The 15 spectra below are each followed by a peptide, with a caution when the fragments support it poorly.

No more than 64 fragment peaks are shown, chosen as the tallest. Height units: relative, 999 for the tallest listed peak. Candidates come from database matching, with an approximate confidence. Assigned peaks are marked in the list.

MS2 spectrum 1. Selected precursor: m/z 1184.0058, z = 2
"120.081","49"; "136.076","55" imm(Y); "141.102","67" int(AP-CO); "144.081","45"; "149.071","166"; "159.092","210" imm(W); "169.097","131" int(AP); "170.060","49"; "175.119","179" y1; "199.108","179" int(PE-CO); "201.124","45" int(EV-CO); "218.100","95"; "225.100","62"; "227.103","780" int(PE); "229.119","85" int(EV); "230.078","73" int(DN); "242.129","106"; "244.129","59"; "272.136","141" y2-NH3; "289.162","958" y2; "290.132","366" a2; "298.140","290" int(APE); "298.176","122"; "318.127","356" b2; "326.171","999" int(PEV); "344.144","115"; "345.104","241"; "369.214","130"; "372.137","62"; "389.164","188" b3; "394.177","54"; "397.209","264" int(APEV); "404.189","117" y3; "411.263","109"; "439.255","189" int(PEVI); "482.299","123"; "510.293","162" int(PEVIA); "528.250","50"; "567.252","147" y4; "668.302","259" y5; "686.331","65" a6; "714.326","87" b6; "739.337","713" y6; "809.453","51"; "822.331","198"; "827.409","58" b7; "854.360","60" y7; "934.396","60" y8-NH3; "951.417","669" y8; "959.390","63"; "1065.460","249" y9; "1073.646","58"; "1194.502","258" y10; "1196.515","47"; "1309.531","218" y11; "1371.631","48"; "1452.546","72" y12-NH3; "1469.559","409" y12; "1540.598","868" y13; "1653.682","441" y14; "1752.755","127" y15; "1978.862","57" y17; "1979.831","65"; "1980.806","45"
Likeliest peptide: WMAPEVIAC(cam)DENPDATYDNR
How sure: near certain, 99%
Elemental formula: C100H147N27O36S2; Theoretical neutral mass: 2365.9943 Da; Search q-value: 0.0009; Neutral mass: 2365.997 Da

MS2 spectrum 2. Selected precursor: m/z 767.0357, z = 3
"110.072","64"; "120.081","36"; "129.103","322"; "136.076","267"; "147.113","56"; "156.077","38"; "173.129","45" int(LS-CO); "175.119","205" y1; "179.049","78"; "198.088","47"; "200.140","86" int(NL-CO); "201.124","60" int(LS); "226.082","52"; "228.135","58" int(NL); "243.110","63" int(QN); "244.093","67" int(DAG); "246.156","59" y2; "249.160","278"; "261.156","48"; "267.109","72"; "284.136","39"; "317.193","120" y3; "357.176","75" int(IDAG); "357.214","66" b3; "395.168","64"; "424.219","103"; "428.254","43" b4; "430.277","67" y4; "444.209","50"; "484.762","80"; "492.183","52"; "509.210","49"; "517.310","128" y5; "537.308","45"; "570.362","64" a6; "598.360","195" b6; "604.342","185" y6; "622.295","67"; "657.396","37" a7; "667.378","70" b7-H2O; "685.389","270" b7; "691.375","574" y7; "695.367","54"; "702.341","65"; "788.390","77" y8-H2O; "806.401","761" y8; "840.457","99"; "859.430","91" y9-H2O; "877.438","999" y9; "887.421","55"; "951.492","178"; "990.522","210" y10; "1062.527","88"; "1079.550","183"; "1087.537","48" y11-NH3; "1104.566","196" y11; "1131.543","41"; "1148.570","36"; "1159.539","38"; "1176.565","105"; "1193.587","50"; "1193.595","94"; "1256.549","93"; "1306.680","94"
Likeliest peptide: KIDAGLSSS(ph)QQNLADSSSIAAR
How sure: toss-up, 60%
Could also be: KIDAGLSS(ph)SQQNLADSSSIAAR - long shot, 35%
Localization is not certain.
Neutral mass: 2298.085 Da

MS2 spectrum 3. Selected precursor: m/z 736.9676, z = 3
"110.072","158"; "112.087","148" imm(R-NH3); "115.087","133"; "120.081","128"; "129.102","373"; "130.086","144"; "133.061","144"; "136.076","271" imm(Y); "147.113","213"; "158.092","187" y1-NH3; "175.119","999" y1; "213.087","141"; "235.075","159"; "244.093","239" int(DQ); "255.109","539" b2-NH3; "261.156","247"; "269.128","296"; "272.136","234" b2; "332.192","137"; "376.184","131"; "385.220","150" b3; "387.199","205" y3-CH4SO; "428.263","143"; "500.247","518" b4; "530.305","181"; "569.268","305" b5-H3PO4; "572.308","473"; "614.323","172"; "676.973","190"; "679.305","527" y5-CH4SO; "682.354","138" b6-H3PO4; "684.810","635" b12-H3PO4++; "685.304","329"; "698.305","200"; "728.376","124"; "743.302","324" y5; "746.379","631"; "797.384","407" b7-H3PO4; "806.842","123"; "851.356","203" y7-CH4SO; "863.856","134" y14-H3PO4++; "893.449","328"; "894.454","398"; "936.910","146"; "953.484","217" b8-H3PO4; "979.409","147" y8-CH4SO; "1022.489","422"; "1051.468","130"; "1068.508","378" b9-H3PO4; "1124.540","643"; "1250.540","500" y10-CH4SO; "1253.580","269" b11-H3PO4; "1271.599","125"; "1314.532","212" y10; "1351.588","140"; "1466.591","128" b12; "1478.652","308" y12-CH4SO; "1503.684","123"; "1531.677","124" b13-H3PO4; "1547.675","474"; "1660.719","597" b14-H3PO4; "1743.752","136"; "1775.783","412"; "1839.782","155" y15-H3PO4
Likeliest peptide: DRLDS(ph)LDRDQGDYEM(ox)ER
How sure: very likely, 95%
Elemental formula: C84H134N27O39PS; Theoretical neutral mass: 2207.8791 Da; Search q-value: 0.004; Neutral mass: 2207.881 Da

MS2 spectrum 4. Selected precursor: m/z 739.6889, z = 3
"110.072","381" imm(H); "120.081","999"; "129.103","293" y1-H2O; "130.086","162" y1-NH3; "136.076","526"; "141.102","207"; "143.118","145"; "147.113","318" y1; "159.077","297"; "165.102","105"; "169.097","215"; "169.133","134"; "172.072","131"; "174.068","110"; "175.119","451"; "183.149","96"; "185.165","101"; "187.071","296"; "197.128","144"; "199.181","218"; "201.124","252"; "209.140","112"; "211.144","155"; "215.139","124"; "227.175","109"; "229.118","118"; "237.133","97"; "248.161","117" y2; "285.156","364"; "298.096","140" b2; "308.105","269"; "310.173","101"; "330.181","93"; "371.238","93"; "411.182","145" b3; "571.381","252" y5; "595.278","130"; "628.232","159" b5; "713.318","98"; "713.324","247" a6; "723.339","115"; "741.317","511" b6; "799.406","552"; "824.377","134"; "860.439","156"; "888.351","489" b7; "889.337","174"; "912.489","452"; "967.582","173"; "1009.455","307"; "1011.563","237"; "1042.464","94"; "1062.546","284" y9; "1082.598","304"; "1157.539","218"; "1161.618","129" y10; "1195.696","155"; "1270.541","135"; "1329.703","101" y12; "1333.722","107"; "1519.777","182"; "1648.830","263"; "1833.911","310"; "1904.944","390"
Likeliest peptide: C(cam)HLC(cam)GIM(ox)PAVGDEW(kyn)PLITK
How sure: very likely, 85%
Elemental formula: C96H153N25O29S3; Theoretical neutral mass: 2216.0428 Da; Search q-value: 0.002; Neutral mass: 2216.045 Da

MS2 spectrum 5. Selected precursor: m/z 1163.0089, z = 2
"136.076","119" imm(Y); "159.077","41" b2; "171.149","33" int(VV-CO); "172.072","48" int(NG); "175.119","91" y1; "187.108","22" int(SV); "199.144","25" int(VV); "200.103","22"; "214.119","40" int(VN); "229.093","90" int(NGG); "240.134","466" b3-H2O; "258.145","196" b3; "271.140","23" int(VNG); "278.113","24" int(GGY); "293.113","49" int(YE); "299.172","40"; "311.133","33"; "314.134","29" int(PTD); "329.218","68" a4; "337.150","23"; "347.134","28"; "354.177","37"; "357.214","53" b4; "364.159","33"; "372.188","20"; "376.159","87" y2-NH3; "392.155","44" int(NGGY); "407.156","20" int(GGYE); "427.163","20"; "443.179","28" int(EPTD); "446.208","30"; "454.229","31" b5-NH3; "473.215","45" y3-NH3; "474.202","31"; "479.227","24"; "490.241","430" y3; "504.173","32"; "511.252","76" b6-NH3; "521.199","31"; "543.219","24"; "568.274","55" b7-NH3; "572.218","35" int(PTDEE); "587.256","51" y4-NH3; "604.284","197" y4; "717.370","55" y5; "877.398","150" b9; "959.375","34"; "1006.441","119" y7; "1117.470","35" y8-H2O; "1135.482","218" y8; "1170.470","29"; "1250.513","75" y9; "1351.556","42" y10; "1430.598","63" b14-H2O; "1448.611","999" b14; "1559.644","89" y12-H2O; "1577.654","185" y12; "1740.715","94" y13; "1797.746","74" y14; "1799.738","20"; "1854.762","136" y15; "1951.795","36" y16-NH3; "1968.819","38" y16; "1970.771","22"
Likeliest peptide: ASVVNGGYEPTDEEC(cam)LNPW(diox)R
How sure: very likely, 90%
Elemental formula: C98H145N27O37S; Theoretical neutral mass: 2324.0015 Da; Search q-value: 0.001; Protein match: Nucleosome assembly protein 1-like 1 isoform X1 (LOC118270957, A0A9R0D6Y5); Neutral mass: 2324.003 Da

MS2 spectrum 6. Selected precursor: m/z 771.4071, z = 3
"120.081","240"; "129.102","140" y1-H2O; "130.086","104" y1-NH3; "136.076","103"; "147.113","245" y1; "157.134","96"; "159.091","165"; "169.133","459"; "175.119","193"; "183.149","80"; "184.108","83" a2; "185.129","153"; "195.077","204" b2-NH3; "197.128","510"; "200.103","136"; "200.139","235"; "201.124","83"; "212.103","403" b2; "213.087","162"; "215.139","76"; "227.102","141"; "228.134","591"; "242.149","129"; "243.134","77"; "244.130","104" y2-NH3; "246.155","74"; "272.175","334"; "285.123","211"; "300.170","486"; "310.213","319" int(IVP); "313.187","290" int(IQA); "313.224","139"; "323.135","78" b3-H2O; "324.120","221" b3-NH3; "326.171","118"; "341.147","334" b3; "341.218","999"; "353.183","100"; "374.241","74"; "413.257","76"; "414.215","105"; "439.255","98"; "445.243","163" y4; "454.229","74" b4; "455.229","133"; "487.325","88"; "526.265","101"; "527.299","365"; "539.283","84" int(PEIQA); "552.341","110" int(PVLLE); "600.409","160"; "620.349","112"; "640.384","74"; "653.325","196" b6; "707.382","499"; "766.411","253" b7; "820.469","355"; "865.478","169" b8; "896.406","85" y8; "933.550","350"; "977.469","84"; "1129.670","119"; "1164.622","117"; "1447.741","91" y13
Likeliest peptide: NPEIQAIVPVLLEALQDPSNK plus an aluminium ion in place of three protons (+23.958 Da), site not determined
How sure: toss-up, 40%
Neutral mass: 2311.199 Da

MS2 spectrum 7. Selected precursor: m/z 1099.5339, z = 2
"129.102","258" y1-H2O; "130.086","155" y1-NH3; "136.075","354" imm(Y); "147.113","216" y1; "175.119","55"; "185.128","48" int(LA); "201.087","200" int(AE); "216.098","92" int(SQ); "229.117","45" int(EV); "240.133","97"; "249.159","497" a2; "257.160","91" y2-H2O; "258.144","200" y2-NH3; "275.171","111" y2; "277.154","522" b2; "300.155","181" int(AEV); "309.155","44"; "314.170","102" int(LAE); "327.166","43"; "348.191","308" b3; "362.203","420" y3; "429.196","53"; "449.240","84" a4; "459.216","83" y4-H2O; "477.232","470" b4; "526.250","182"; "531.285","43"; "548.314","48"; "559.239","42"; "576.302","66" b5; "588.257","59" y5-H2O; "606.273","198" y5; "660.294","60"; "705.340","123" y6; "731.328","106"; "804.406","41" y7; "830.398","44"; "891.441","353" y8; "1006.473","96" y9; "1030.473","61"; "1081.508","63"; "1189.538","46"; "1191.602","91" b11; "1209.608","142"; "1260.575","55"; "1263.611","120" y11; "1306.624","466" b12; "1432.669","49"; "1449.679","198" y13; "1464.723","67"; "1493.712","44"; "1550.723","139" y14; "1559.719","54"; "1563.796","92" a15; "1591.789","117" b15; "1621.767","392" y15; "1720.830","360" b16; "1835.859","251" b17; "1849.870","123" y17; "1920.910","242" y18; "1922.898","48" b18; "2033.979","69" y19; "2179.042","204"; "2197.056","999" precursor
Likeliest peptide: YLAEVATGETRN(deam)SVVEDSQK as its M+1 isotope
How sure: very likely, 90%
Elemental formula: C92H149N25O37; Theoretical neutral mass: 2196.0546 Da; Neutral mass: 2197.053 Da (M+1 peak)

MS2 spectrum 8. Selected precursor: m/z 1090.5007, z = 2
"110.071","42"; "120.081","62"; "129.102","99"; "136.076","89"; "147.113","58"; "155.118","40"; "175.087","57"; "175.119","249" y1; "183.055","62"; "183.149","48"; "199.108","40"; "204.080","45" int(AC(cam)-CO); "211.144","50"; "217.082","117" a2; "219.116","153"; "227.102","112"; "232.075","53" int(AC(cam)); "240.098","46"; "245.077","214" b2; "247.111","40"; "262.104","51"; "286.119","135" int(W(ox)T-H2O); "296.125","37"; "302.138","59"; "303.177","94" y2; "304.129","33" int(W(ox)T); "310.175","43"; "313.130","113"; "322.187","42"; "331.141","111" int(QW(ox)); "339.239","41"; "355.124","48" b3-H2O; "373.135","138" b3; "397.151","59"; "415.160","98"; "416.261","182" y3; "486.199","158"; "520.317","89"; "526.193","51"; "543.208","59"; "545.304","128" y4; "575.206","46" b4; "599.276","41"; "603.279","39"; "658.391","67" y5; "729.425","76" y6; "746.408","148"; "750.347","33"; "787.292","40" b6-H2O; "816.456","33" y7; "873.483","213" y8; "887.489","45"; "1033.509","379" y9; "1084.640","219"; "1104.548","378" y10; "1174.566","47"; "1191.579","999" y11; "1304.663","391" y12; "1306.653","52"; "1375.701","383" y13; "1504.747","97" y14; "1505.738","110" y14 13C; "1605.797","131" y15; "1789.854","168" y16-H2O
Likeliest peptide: DEQW(ox)TEALSAC(cam)GSALELQR
How sure: very likely, 90%
Elemental formula: C90H142N26O35S; Theoretical neutral mass: 2178.9852 Da; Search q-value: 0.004; Neutral mass: 2178.987 Da

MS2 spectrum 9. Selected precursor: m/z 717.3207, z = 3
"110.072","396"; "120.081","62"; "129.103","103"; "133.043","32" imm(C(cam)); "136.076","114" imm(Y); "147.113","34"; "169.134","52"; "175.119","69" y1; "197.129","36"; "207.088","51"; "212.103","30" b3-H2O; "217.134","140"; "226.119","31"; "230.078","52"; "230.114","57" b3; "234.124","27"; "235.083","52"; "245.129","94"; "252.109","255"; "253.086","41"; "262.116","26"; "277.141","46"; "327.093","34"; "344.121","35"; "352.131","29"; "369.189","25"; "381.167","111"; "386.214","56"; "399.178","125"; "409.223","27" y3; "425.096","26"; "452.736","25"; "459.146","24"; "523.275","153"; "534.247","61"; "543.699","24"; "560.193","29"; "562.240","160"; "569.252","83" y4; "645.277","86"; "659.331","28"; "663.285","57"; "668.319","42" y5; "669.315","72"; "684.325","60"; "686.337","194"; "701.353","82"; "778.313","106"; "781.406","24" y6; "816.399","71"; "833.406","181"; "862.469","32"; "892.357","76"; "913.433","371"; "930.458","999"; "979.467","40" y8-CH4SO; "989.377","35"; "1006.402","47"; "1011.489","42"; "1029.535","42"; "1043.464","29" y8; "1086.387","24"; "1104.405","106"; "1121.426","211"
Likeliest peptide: TAGLEDKASAC(cam)DM(ox)LVC(cam)YAR as its M+3 isotope
How sure: likely, 80%
Neutral mass: 2148.940 Da (M+3 peak)

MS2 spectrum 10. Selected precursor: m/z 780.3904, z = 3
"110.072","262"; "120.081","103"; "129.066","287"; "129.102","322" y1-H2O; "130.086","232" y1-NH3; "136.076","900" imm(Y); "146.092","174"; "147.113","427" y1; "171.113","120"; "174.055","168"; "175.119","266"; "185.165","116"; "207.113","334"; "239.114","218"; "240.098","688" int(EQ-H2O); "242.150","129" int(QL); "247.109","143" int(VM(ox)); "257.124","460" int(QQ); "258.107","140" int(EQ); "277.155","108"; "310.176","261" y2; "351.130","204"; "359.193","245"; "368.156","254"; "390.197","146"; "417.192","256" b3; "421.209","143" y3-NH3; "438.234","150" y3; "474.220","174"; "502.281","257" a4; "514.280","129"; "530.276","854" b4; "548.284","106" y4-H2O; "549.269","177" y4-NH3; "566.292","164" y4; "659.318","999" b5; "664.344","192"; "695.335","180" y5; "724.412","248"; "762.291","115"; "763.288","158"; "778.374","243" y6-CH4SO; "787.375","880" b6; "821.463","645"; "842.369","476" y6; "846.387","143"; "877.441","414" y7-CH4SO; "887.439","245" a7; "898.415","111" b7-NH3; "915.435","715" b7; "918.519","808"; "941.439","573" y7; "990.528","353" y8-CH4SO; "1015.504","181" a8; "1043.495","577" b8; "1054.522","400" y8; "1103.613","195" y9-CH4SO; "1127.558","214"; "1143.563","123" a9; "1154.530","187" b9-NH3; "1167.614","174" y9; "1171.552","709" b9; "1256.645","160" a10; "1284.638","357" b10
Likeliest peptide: REMIEQQQQLLVM(ox)EQQYK as its M+1 isotope
How sure: near certain, 99%
Elemental formula: C99H164N28O33S2; Theoretical neutral mass: 2337.1457 Da; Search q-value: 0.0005; Neutral mass: 2338.149 Da (M+1 peak)

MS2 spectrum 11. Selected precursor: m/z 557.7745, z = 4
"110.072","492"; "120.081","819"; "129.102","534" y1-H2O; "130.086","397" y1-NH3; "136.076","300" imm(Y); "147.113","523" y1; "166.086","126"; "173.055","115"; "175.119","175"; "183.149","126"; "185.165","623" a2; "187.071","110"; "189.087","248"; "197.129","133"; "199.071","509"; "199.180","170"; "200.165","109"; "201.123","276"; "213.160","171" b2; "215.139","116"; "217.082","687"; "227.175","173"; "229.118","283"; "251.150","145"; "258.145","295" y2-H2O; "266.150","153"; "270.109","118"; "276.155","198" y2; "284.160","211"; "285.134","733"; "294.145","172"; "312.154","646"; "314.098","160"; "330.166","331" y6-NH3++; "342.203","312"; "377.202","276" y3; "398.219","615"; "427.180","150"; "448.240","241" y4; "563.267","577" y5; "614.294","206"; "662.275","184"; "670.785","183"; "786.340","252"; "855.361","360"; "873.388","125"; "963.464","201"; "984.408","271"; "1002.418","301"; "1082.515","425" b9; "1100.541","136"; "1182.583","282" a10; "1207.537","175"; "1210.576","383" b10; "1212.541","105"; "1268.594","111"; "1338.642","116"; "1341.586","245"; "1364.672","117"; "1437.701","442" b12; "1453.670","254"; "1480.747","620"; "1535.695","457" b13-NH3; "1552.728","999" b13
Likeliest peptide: VLQGQIYLEQLNDLDATEK with a calcium ion in place of two protons (+37.947 Da); the site is not settled
How sure: very likely, 90%
Protein match: 26S proteasome non-ATPase regulatory subunit 13 (LOC118280467, A0A2H1VPB4); Neutral mass: 2227.069 Da

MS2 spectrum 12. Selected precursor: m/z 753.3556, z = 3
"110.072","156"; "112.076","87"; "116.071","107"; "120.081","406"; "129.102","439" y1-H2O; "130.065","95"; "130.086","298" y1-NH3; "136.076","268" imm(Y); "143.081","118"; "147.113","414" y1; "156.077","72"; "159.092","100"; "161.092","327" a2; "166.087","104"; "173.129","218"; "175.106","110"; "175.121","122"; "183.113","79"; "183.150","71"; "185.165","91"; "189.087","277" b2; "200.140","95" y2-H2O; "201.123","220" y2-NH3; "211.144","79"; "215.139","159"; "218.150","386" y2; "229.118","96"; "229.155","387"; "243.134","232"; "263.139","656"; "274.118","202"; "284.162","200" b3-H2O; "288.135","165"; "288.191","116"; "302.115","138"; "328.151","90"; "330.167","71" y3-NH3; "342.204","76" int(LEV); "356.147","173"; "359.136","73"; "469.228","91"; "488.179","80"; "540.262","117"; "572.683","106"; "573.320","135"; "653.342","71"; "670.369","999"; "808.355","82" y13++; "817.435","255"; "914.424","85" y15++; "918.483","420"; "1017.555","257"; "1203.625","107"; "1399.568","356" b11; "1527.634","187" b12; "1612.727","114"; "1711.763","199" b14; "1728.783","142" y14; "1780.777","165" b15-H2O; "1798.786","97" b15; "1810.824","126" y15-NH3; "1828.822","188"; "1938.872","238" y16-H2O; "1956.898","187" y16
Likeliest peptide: TSLEVIYNYYDQLASLEAK, carrying a calcium ion in place of two protons (+37.947 Da) at an undetermined site
How sure: very likely, 90%
Neutral mass: 2257.045 Da

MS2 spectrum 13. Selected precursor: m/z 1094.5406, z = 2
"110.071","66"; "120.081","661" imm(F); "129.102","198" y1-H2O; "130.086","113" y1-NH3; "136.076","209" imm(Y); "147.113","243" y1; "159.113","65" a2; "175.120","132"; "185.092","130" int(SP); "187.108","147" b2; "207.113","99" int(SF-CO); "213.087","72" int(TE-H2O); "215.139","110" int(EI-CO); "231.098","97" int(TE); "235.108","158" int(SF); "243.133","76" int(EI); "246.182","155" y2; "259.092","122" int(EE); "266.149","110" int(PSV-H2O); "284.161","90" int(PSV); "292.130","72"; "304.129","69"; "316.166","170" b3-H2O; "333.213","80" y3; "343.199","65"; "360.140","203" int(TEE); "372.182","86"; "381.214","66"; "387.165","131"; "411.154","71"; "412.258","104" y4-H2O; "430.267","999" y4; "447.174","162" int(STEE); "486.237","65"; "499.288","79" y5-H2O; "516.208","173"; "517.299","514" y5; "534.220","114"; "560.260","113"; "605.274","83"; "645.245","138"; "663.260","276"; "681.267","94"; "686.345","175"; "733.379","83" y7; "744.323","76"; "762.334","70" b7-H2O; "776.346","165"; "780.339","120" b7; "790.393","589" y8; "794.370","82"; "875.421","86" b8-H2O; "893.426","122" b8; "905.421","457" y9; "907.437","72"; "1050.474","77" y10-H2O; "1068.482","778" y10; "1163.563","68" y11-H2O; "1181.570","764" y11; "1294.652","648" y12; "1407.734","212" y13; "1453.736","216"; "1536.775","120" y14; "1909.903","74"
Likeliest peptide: VSFSTEEIILYDGSESPSVK as its M+1 isotope
How sure: near certain, 99%
Elemental formula: C97H151N21O36; Theoretical neutral mass: 2186.0631 Da; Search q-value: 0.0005; Protein match: Uncharacterized protein LOC118270414 (LOC118270414, A0A9R0DVP8); Neutral mass: 2187.067 Da (M+1 peak)

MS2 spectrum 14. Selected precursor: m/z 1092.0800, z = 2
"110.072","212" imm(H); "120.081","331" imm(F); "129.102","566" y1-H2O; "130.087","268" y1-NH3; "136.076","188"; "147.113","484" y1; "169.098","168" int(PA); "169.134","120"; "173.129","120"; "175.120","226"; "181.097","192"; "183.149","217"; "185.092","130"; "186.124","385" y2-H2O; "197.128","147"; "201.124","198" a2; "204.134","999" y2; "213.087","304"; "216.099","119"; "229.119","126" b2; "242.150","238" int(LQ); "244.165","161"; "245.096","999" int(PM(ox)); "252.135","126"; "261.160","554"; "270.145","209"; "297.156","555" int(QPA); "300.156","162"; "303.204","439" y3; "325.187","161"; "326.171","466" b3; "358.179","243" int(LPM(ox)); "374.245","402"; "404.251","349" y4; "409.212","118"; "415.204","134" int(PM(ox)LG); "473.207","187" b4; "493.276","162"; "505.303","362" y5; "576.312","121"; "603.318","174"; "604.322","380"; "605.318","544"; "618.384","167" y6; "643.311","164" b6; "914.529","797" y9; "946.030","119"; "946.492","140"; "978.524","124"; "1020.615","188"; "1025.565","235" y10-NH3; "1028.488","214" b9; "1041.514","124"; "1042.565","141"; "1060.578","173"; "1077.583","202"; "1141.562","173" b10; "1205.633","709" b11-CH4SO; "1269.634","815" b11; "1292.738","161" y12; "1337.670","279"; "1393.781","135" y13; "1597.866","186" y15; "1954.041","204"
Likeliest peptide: (fo)-SLPM(ox)LGFTHLQPAQLTTVGK
How sure: very likely, 90%
Elemental formula: C98H159N25O29S; Theoretical neutral mass: 2182.1456 Da; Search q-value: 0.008; Neutral mass: 2182.145 Da

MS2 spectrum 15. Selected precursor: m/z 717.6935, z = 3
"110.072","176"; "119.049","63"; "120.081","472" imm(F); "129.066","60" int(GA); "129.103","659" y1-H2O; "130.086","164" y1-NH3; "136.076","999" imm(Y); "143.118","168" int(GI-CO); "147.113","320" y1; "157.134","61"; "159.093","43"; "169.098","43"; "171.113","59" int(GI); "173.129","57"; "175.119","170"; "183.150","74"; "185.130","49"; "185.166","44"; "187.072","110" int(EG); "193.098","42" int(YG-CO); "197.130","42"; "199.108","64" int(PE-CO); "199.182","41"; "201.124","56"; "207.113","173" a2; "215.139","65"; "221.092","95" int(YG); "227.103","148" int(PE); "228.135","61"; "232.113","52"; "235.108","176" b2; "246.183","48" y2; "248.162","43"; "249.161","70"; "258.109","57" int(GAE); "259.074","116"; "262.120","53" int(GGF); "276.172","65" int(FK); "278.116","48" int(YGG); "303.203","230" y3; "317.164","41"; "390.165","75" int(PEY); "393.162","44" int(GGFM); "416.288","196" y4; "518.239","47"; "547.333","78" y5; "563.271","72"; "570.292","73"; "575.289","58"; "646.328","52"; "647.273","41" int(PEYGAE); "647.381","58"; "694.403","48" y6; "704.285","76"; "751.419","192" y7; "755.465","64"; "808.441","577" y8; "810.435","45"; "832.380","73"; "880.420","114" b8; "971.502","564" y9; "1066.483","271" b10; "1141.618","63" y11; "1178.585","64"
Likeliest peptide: SFKPEYGAEGIYGGFMLGVK as its M+1 isotope
How sure: near certain, 99%
Elemental formula: C101H148N22O28S; Theoretical neutral mass: 2149.0554 Da; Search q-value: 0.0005; Neutral mass: 2150.059 Da (M+1 peak)

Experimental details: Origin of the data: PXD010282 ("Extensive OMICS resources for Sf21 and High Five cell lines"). Organisms in this study: Spodoptera frugiperda and Trichoplusia ni. Digestion was done with trypsin. Peaks come from MaxQuant's processed lists, in which most multiply charged fragments are given as 1+.